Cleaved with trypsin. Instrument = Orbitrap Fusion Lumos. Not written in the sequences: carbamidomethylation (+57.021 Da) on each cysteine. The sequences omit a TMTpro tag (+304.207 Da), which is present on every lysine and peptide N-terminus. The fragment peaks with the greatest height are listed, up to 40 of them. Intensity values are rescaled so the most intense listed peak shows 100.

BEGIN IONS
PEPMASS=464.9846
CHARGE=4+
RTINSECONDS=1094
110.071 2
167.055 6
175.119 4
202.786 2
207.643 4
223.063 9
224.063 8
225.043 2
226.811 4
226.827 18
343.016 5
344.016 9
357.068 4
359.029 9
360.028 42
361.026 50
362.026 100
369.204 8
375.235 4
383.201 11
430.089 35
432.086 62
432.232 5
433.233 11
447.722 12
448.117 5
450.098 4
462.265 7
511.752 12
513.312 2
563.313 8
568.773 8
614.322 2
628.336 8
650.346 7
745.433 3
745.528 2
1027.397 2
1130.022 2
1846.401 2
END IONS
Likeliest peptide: HADHEQNASTSTVR - 0.99
Modified residues: only the fixed ones | Monoisotopic mass: 1855.9097 Da | Mass error: -0.2 ppm | Backbone bonds with an ion: 11 of 13 | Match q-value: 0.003 | Termini: one end was not made by the enzyme
Assigned peaks: imm(H) = 110.071, y1 = 175.119, y3 = 375.235, b4 2+ = 383.201, b5 2+ = 447.722, y4 = 462.265, b6 2+ = 511.752, b2 = 513.312, y5 = 563.313, b7 2+ = 568.773, b3 = 628.336, y6 = 650.346